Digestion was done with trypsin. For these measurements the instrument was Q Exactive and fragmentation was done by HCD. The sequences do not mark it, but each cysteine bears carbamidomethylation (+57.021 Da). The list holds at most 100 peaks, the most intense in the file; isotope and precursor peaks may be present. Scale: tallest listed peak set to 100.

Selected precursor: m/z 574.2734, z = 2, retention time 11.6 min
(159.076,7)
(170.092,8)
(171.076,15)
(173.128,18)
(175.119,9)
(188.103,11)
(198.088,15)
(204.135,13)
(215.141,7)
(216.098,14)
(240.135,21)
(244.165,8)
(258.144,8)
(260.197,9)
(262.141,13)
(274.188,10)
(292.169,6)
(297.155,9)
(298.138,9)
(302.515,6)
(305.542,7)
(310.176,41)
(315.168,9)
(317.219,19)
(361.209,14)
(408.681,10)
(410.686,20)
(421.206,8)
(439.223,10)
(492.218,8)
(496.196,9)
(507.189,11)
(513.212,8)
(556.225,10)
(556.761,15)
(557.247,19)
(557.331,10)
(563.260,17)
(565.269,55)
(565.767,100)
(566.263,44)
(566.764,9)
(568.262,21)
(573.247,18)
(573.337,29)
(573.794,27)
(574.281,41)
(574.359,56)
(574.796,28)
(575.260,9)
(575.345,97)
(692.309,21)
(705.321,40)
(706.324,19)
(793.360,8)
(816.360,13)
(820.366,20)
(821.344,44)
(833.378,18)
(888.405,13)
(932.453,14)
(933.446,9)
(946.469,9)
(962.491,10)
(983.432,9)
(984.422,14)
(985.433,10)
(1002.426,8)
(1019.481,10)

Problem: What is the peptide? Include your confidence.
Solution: {"QSVQHEEYK": "99%"}

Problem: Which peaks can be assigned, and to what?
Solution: 188.103 [a2]; 198.088 [b2-H2O]; 216.098 [b2]; 297.155 [b3-H2O]; 298.138 [b3-NH3]; 310.176 [y2]; 315.168 [b3]; 408.681 [y6-NH3²⁺]; 410.686 [b7-H2O²⁺]; 421.206 [y3-H2O]; 439.223 [y3]; 492.218 [b8-H2O²⁺]; 563.260 [b5-NH3]; 565.269 [precursor-H2O²⁺]; 565.767 [precursor-NH3²⁺]; 566.263 [precursor-NH3²⁺ isotope]; 566.764 [precursor-NH3²⁺ 2nd isotope]; 568.262 [y4]; 692.309 [b6-NH3]; 705.321 [y5]; 706.324 [y5 isotope]; 816.360 [y6-NH3]; 820.366 [b7-H2O]; 821.344 [b7-NH3]; 833.378 [y6]; 932.453 [y7]; 983.432 [b8-H2O]; 1019.481 [y8]

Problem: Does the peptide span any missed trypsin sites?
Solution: No, none.

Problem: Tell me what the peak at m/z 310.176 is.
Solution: The signal at m/z 310.176 corresponds to y2, namely the last 2 residues (YK), charge 1+.